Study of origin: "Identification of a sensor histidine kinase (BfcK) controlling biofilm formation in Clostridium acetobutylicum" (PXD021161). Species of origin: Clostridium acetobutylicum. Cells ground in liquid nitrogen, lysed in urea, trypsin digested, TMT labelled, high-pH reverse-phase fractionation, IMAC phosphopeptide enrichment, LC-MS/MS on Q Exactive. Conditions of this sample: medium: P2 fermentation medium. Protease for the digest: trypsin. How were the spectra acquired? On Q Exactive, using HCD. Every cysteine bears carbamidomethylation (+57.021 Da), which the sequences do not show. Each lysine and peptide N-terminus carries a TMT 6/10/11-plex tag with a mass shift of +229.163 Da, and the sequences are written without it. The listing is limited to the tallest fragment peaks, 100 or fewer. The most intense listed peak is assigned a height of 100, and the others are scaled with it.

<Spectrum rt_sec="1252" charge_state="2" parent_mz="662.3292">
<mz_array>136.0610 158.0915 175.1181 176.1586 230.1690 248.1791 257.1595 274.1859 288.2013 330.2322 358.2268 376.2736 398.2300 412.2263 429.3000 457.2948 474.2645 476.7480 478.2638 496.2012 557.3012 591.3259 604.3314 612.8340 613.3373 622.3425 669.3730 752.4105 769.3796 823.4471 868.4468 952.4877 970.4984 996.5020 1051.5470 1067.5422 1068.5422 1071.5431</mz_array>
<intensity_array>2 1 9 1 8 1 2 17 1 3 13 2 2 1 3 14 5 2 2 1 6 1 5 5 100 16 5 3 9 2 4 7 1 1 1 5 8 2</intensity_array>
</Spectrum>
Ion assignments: 613.3373 -> precursor-H3PO4++ | 274.1859 -> y2 | 457.2948 -> b2 | 358.2268 -> b1 | 769.3796 -> y7-H3PO4 | 175.1181 -> y1 | 230.1690 -> cleaved tag | 952.4877 -> b7-H3PO4 | 557.3012 -> y5-H3PO4 | 474.2645 -> y4 | 669.3730 -> b4 | 868.4468 -> y8-H3PO4 | 752.4105 -> b5-H3PO4 | 429.3000 -> a2 | 330.2322 -> a1 | 257.1595 -> y2-NH3 | 823.4471 -> b6-H3PO4 | 158.0915 -> y1-NH3 | 1051.5470 -> b8-H3PO4
Best match: QVPDT(+79.97)AEVR
Assignment confidence: 0.99
Chemical formula: C50[13C]4H92N14[15N]O21P
Theoretical neutral mass: 1322.6434 Da
Matched intensity: 78%
Cleavages seen: 6 of 8
Protein match: Electron transfer flavoprotein subunit beta (etfB, P52040)
Residues whose order the peaks leave open: P3-D4, A6-E7